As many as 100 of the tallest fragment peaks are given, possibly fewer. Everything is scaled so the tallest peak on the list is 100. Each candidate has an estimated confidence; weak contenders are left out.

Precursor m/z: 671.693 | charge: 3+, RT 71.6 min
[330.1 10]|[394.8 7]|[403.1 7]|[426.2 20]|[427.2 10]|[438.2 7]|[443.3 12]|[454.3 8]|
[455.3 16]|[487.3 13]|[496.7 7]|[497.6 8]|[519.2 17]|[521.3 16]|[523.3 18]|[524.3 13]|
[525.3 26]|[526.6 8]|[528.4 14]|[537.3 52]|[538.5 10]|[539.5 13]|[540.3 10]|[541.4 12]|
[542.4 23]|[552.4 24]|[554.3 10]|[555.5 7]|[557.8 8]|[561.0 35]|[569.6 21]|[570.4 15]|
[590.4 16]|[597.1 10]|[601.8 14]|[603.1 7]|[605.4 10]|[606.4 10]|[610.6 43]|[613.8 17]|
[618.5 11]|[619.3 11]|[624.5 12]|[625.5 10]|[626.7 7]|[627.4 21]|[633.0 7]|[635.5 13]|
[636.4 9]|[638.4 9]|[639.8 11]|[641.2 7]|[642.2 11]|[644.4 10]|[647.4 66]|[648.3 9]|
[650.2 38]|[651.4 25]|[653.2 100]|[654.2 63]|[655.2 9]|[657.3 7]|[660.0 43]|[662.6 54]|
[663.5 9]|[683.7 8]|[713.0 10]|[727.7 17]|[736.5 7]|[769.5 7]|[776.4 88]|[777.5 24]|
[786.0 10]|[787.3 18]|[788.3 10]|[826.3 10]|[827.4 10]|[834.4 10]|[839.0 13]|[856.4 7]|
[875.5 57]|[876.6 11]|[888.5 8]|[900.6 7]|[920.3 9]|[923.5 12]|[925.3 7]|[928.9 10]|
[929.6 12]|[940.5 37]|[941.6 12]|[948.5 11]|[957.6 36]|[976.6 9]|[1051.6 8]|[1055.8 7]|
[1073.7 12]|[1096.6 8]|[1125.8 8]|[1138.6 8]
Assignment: VGGDNVKVGNPTVEGATVTAK
P(correct): 0.99
Other contenders: none close
PTMs: none
Formula: C85H145N25O31
Monoisotopic mass: 2012.0538 Da
Cleavages seen: 12 of 20
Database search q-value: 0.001
Observed mass: 2012.057 Da
Cleavage: one end was not made by the enzyme
Assignments:
m/z 590.4: y6
m/z 647.4: y7
m/z 776.4: y8
m/z 875.5: y9
m/z 438.2: y9²⁺
m/z 976.6: y10
m/z 1073.7: y11
m/z 537.3: y11²⁺
m/z 736.5: y15²⁺
m/z 786.0: y16²⁺
m/z 900.6: y18²⁺
m/z 928.9: y19²⁺
m/z 957.6: y20²⁺
m/z 443.3: b5
m/z 769.5: b8
m/z 940.5: b10
m/z 1138.6: b12
m/z 619.3: b13²⁺
m/z 683.7: b14²⁺
m/z 561.0: b12-H2O²⁺
m/z 519.2: b11²⁺ or y5
m/z 648.3: y7 13C
m/z 777.5: y8 13C
m/z 876.6: y9 13C
m/z 941.6: b10 13C

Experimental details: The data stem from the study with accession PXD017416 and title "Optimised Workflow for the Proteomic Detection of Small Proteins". Protease used: trypsin. MS/MS fragmentation: CID. Fragment m/z values are accurate only to about 0.5.